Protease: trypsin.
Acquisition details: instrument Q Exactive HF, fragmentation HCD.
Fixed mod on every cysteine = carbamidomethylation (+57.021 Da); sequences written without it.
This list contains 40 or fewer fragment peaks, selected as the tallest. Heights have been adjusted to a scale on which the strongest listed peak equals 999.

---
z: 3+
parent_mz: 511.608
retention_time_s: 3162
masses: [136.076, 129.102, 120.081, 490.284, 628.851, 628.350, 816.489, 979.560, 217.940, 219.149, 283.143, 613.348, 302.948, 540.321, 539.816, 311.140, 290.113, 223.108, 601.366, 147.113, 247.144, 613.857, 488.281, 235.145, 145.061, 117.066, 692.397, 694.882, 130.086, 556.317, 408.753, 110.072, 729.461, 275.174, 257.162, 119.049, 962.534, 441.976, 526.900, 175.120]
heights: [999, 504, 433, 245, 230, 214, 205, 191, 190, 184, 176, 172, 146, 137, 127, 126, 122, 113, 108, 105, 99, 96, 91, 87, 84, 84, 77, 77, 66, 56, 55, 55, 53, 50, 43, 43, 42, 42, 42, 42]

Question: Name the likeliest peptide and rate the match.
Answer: GSYFVYSKLNVQK
Chance of being right: 0.99

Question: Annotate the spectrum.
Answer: y1 147.11, y2 275.17, y4 488.28, y5 601.37, y6 729.46, y7 816.49, y7++ 408.75, y8 979.56, y8++ 490.28, y9++ 539.82, y10++ 613.35, y11++ 694.88, b2 145.06, y1-H2O 129.10, y1-NH3 130.09, y2-H2O 257.16, y8-NH3 962.53, b3-H2O 290.11, a2 117.07, int. FV-CO 219.15, int. FV 247.14, int. YF-CO 283.14, int. YF 311.14, Imm-F 120.08, Imm-Y 136.08, y9++ isotope 540.32

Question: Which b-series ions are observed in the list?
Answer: b2.

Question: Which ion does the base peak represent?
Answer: The signal at m/z 136.076 is annotated Imm-Y: the immonium ion of tyrosine.

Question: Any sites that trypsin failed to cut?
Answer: Cleavage did not occur after K8; the total is 1.

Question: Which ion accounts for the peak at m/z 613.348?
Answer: Identity of m/z 613.348: y10++ - the last 10 residues (FVYSKLNVQK), charge 2+.